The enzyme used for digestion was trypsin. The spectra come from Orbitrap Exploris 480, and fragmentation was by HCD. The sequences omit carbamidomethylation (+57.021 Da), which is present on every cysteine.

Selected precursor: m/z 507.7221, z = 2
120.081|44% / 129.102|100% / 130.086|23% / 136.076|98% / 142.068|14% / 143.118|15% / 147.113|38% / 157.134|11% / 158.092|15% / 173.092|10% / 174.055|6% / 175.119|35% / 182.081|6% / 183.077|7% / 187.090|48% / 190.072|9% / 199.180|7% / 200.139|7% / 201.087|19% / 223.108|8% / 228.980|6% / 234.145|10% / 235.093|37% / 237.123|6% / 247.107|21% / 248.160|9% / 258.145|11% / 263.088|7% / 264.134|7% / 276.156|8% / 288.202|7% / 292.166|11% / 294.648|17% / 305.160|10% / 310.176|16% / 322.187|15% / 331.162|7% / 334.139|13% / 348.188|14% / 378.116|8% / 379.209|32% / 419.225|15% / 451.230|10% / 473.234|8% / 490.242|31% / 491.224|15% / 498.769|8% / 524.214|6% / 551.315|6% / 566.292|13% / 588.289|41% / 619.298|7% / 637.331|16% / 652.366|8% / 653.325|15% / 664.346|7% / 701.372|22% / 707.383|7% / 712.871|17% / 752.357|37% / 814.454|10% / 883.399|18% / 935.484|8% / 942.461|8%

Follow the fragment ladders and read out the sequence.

The neutral mass calculated from the precursor m/z 507.7221 and charge 2+ is 1013.430 Da.

y ladder, read from the C-terminal end, beginning with water plus a proton (19.018):
y1 147.113: +128.095 = K
y2 234.145: +87.032 = S
y3 348.188: +114.043 = N
y4 419.225: +71.037 = A
y5 566.292: +147.067 = F
y6 637.331: +71.039 = A
y7 752.357: +115.026 = D
y8 883.399: +131.042 = M
The whole peptide (MH+) lies 131.04 above the last y ion, matching M

Reading the b ions from the N-terminus, with a proton (1.007) as the start:
b2 263.088: +262.081 = tentatively D + F, or D + M(+15.99), or M + M, order unknown
b3 378.116: +115.028 = D

The matched peptide reads MMDAFANSK and has a calculated mass of 1013.431 Da.

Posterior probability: 0.99
What each peak is:
ion	m/z
y1-H2O	129.102
Imm-F	120.081
y1	147.113
y7	752.357
a2	235.093
y1-NH3	130.086
y8	883.399
y6	637.331
y4	419.225
y3	348.188
y5	566.292
int DAF	334.139
y2	234.145
b3	378.116
b2	263.088
y3-NH3	331.162